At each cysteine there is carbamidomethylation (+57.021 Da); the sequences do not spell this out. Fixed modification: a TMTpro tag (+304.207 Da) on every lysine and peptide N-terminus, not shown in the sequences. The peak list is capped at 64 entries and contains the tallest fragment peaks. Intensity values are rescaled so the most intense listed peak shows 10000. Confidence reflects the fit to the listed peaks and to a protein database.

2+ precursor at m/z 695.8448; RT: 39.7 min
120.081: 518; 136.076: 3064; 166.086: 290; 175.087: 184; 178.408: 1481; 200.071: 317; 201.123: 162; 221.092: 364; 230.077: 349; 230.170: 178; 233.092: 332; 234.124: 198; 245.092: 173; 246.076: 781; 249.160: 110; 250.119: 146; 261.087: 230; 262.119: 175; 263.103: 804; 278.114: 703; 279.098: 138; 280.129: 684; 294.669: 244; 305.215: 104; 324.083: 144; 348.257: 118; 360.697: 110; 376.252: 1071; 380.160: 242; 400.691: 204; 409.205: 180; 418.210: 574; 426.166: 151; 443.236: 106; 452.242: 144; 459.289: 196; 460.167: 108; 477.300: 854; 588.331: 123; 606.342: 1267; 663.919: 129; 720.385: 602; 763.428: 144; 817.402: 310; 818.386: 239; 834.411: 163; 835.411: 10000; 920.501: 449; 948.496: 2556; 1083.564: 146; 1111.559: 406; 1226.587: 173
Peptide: ATENDIYNF
P(correct): 99%
Next best: -
PTMs: only the fixed ones | Monoisotopic mass: 1389.6737 Da | Explained intensity: 78% | Cleavages seen: 8 of 8 | Measured neutral mass: 1389.675 Da | Residues the ladder does not order: none
Peak assignments: {"b5": 835.411, "imm(Y)": 136.076, "b6": 948.496, "b3": 606.342, "b1": 376.252, "b2": 477.300, "y2-NH3": 263.103, "int(YN)": 278.114, "y2": 280.129, "b4": 720.385, "imm(F)": 120.081, "a6": 920.501, "b7": 1111.559, "int(ND)": 230.077, "b5-H2O": 817.402, "y1": 166.086, "b5-NH3": 818.386, "b2-H2O": 459.289, "y2-H2O": 262.119, "y3-NH3": 426.166, "int(YN-CO)": 250.119, "a7": 1083.564, "b3-H2O": 588.331, "a1": 348.257, "int(TEND)": 460.167, "intact tag": 305.215}

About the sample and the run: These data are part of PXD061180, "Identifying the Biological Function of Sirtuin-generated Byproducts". Origin (species): Homo sapiens. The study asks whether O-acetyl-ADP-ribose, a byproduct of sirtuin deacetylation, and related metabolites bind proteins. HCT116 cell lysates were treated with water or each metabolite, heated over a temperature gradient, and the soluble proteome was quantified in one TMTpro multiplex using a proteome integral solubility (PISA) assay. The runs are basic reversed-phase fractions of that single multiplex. The sample: strain: HCT116; material: cell lysate; extract: soluble fraction after 48-58 °C heat gradient; multiplexed treatments: water control, O-acetyl-ADP-ribose, ADP-ribose, nicotinamide, NAD, AMP (1 mM each). Proteins were proteolysed with trypsin. The instrument in this experiment was Orbitrap Fusion Lumos; ions were fragmented by HCD.